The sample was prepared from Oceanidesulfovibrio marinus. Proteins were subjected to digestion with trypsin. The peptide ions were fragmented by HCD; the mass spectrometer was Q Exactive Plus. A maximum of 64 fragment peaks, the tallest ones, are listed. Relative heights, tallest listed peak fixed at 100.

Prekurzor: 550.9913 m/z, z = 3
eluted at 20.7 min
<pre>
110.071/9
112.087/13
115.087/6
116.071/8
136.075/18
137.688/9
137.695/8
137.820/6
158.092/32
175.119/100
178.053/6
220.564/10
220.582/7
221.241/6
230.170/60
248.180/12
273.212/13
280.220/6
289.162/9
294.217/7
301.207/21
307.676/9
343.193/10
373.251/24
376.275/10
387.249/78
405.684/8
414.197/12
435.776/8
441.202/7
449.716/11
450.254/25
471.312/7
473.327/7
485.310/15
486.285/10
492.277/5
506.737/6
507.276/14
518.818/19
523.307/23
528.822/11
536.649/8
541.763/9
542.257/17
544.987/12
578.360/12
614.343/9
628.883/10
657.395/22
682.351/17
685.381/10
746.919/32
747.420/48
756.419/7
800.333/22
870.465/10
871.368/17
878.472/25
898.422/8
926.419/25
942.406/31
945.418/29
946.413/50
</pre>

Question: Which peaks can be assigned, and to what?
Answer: 175.119 [y1 +R], 682.351 [y6], 878.472 [y8 +PV], 294.217 [b1++ +(tmt)-K(tmt)], 387.249 [b3++ +GE], 435.776 [b4++ +P], 485.310 [b5++ +V], 528.822 [b6++ +S], 578.360 [b7++ +V], 628.883 [b8++ +T], 657.395 [b9++ +G], 158.092 [y1-NH3], 544.987 [prec-H2O+++], 112.087 [Imm-R-NH3], 136.075 [Imm-Y], 230.170 [cleaved tag]

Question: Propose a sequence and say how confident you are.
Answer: (tmt)-K(tmt)GEPVSVTGYR
Posterior probability: 0.99

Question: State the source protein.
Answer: Cobyrinate a,c-diamide synthase (cbiA, A0ABX6NFC0), residues 464 to 474.

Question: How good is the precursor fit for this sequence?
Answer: Error in ppm: +0.9 (calculated m/z 550.9908).

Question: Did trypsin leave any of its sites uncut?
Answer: missed=1; after K1.

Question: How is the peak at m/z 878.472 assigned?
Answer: m/z 878.472 represents y8, namely the last 8 residues (PVSVTGYR), charge 1+.